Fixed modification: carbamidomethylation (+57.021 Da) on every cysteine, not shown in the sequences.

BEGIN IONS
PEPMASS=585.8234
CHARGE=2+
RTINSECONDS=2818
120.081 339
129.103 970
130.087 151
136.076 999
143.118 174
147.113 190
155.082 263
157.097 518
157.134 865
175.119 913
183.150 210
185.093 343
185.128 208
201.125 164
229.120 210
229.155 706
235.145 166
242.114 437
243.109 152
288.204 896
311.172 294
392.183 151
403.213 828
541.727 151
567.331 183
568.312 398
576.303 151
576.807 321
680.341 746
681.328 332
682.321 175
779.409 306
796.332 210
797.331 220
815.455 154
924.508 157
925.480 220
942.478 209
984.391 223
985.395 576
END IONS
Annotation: -
Putative peptide: unidentified
Observed mass: 1169.632 Da

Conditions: Species sampled: Fervidobacterium pennivorans DSM 9078. Protease for the digest: trypsin. Spectra were acquired on Orbitrap Exploris 480.